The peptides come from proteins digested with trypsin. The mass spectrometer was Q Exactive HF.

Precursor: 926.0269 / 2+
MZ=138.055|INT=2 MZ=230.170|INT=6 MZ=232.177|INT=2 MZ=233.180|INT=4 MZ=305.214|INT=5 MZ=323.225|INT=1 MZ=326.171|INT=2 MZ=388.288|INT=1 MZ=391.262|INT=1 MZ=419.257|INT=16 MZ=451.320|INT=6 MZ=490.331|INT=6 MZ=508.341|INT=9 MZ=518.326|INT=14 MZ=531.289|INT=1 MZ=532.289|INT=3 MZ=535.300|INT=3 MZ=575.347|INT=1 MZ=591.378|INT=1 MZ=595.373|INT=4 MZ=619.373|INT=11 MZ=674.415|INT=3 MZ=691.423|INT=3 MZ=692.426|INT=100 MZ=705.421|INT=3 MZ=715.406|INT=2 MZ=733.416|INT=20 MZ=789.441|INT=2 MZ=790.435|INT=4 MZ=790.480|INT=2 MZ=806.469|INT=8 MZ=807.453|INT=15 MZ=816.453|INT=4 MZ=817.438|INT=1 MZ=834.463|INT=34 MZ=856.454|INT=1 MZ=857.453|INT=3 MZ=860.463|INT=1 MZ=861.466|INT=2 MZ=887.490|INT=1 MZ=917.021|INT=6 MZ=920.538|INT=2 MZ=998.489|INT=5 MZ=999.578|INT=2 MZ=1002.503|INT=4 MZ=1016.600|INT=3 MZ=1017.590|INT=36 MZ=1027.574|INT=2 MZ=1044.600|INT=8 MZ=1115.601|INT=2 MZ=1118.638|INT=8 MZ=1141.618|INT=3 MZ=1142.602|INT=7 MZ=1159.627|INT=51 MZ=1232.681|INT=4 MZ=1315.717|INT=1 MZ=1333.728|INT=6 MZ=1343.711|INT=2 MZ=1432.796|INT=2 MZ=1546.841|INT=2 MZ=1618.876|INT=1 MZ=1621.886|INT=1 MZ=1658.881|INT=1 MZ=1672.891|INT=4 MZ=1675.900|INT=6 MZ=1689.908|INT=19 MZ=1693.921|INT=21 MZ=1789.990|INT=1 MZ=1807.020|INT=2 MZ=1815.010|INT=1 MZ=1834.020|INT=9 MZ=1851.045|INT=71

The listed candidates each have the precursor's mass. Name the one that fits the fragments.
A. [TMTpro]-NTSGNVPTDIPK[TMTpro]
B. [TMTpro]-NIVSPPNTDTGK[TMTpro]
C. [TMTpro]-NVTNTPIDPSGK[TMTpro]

Candidate C: [TMTpro]-NVTNTPIDPSGK[TMTpro].

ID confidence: 0.99
Assigned peaks:
- tag ion, 305.214
- internal PID, 326.171
- a1, 391.262
- b1, 419.257
- y1, 451.320
- a2, 490.331
- y2, 508.341
- b2, 518.326
- a3, 591.378
- y3, 595.373
- b3, 619.373
- y4-H2O, 674.415
- y4, 692.426
- a4, 705.421
- b4-H2O, 715.406
- b4, 733.416
- y5-H2O, 789.441
- a5, 806.469
- y5, 807.453
- b5-H2O, 816.453
- b5-NH3, 817.438
- b5, 834.463
- precursor-H2O++, 917.021
- y6, 920.538
- y7-H2O, 999.578
- a7, 1016.600
- y7, 1017.590
- b7-NH3, 1027.574
- b7, 1044.600
- y8, 1118.638
- b8-H2O, 1141.618
- b8-NH3, 1142.602
- b8, 1159.627
- y9, 1232.681
- y10-H2O, 1315.717
- y10, 1333.728
- b10, 1343.711
- y11, 1432.796
- precursor, 1851.045